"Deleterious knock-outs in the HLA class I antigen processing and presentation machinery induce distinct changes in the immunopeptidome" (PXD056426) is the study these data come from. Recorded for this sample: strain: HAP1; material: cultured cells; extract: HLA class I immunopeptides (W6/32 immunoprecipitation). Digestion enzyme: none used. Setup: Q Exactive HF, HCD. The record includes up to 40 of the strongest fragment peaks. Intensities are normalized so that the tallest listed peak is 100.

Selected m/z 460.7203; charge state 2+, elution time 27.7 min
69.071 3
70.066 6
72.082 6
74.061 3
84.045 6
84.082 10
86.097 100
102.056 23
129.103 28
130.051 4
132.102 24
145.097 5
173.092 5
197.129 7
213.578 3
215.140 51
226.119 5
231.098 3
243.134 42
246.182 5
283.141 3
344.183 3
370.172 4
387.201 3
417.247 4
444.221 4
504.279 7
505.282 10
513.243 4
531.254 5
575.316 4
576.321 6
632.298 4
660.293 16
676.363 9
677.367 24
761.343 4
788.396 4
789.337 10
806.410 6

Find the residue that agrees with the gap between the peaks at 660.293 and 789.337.
The observed gap, 129.044, agrees with the residue mass of glutamate (E), 129.043.

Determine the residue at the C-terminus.
Leucine or isoleucine, L/I.

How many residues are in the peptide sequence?
Length: 8 residues.

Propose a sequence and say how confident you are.
  REASSEEL, 0.98

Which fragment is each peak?
mz,ion
86.097,imm. L/I
243.134,y2-H2O
132.102,y1
102.056,imm. E
660.293,b6
789.337,b7
84.045,imm. E-H2O
531.254,b5
761.343,a7
632.298,a6
444.221,b4
513.243,b5-H2O

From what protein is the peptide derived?
DnaJ homolog subfamily C member 11 (DNAJC11, Q9NVH1), residues 23 to 30.

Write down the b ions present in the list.
b4, b5, b6 and b7.

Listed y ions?
y1.